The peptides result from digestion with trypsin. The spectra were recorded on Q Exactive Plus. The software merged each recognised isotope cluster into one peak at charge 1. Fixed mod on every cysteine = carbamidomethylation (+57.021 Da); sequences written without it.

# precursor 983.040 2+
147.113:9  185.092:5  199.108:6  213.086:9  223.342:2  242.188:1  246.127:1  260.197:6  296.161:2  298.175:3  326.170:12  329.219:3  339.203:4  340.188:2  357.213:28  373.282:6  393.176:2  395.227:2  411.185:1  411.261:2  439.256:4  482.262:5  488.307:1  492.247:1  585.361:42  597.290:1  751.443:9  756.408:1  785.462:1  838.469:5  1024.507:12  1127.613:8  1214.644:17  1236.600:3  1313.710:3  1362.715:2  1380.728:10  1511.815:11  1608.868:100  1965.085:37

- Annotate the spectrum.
  - 147.113: y1
- 260.197: y2
- 373.282: y3
- 488.307: y4
- 585.361: y5
- 1127.613: y10
- 1214.644: y11
- 1313.710: y12
- 1511.815: y14
- 756.408: y14++
- 1608.868: y15
- 242.188: b2
- 357.213: b3
- 751.443: b7
- 838.469: b8
- 1380.728: b13
- 339.203: b3-H2O
- 340.188: b3-NH3
- 1362.715: b13-H2O
- 329.219: a3
- 1965.085: p
- 185.092: SP internal
- 199.108: PT internal
- 213.086: DP internal
- 296.161: PPT internal
- 298.175: PTV internal
- 326.170: IDP internal
- 395.227: PPTV internal
- 411.185: DPPT internal
- 439.256: PDLI internal
- 482.262: PPTVS internal

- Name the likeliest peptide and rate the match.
  KIDPPTVSPNMTVPDLIK
Reliability: 99%
Next best: none close